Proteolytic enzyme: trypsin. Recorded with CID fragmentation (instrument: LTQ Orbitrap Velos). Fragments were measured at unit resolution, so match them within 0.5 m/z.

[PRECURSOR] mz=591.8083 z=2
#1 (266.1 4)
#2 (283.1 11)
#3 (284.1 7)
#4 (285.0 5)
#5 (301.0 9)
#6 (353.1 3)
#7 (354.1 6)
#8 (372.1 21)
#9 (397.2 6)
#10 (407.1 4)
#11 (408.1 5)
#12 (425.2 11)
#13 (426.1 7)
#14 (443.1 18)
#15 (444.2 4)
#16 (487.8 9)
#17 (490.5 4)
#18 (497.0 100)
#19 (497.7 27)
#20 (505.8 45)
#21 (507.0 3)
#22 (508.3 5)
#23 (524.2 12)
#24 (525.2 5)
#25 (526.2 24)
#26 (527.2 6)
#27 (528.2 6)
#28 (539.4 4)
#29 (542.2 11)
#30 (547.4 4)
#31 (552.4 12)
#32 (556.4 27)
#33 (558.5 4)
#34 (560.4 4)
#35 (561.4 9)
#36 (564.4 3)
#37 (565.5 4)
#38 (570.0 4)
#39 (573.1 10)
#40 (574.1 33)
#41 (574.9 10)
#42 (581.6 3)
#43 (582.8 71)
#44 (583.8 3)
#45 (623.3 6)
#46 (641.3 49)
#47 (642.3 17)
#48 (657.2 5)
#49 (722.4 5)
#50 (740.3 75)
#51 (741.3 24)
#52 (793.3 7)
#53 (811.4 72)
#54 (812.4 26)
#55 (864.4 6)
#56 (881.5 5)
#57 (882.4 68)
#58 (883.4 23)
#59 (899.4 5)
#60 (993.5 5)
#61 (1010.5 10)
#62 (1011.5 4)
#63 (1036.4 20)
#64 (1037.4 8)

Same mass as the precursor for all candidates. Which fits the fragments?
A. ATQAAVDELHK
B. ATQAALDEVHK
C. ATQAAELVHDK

A, peptide ATQAAVDELHK.

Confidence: 99%
Explained peaks:
ion	m/z
y2-H2O	266.1
b3-H2O	283.1
b3	301.0
b4-H2O	354.1
b4	372.1
y3	397.2
b5-H2O	425.2
b5	443.1
b5 isotope	444.2
y9 2+	505.8
y4-H2O	508.3
b6-H2O	524.2
y4	526.2
y4 isotope	527.2
b6	542.2
y10 2+	556.4
p-H2O 2+	582.8
y5-H2O	623.3
y5	641.3
y5 isotope	642.3
b7	657.2
y6-H2O	722.4
y6	740.3
y6 isotope	741.3
y7	811.4
y7 isotope	812.4
y8-H2O	864.4
b9-H2O	881.5
y8	882.4
y8 isotope	883.4
b9	899.4
y9-NH3	993.5
y9	1010.5
y9 isotope	1011.5
b10	1036.4
b10 isotope	1037.4